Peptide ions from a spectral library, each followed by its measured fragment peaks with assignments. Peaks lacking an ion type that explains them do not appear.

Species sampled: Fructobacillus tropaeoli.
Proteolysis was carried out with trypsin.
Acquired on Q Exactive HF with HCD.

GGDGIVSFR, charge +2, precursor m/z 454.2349
72.081	23	immonium V
86.097	90	immonium L/I
87.056	20	a2+
88.040	18	immonium D
112.087	3	immonium R-NH3
115.050	45	b2+
120.081	12	immonium F
143.118	17	int. GI-CO
145.060	2	int. GD-CO
158.092	12	y1-NH3+
171.113	9	int. GI
173.055	8	int. GD
175.119	26	y1+
207.113	6	int. SF-CO
212.067	4	b3-H2O+
230.077	22	b3+
235.109	2	int. SF
269.087	2	b4-H2O+
286.141	3	int. DGI
287.098	22	b4+
305.161	8	y2-NH3+
322.188	7	y2+
372.188	26	a5+
382.171	3	b5-H2O+
391.209	2	y3-H2O+
392.193	7	y3-NH3+
400.183	4	b5+
409.219	48	y3+
490.277	3	y4-H2O+
491.258	4	y4-NH3+
508.287	100	y4+
621.371	10	y5+
678.393	15	y6+
How sure: 99%

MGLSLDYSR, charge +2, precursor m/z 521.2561
86.097	100	immonium L/I
104.053	61	immonium M
112.087	1	immonium R-NH3
136.076	4	immonium Y
143.118	6	int. GL-CO
158.092	1	y1-NH3+
161.074	8	a2+
171.113	3	int. GL
173.129	7	int. LS-CO
175.119	8	y1+
189.069	40	b2+
201.124	7	int. LS
240.134	2	int. GLS-H2O
245.124	3	y2-NH3+
251.103	1	int. YS
258.144	4	int. GLS
262.150	3	y2+
302.154	8	b3+
316.150	3	int. SLD
371.174	3	b4-H2O+
389.186	2	b4+
407.202	1	y3-H2O+
408.188	2	y3-NH3+
425.215	25	y3+
523.221	1	y4-NH3+
540.242	14	y4+
653.325	13	y5+
722.354	1	y6-H2O+
740.358	24	y6+
853.437	2	y7+
910.457	3	y8+
How sure: 99%

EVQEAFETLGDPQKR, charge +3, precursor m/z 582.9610
70.066	5	immonium P
72.081	45	immonium V
74.061	8	immonium T
84.045	55	immonium E-H2O
86.097	60	immonium L/I
101.071	87	immonium Q
102.055	25	a1+
120.081	77	immonium F
175.119	26	y1+
183.077	4	int. EA-H2O
187.144	10	int. TL-CO
191.118	17	int. AF-CO
201.088	11	int. EA
201.123	98	a2+
211.108	32	b2-H2O+
213.087	10	int. DP
215.139	4	int. TL
219.113	16	int. AF
226.118	4	int. PQ
228.134	9	int. VQ
229.118	13	b2+
230.113	6	int. QE-CO
231.097	4	int. ET
240.098	7	int. QE-H2O
249.123	9	int. FE-CO
258.109	21	int. QE
277.118	24	int. FE
286.139	4	int. LGD
311.136	5	int. QEA-H2O
329.145	13	int. QEA
339.167	35	b3-H2O+
348.156	9	int. EAF
350.691	4	y6++
360.156	8	int. FET-H2O
378.166	11	int. FET
407.228	5	y7++
449.203	4	int. AFET
457.759	8	y8++
468.209	9	b4-H2O+
528.325	100	y4+
643.350	6	y5+
695.851	5	y12++
700.372	25	y6+
813.449	6	y7+
How sure: 99%

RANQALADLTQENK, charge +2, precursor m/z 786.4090
74.061	13	immonium T
84.045	12	immonium E-H2O
84.081	59	immonium K-NH3
86.097	69	immonium L/I
101.071	27	immonium Q
101.107	5	immonium K
102.055	9	immonium E
129.102	100	y1-H2O+
130.086	16	y1-NH3+
147.113	38	y1+
243.143	8	y2-H2O+
244.128	19	y2-NH3+
261.155	47	y2+
372.186	18	y3-H2O+
390.198	12	y3+
501.236	8	y4-NH3+
518.256	8	y4+
541.280	7	b5+
654.362	15	b6+
725.403	9	b7+
840.425	8	b8+
How sure: 99%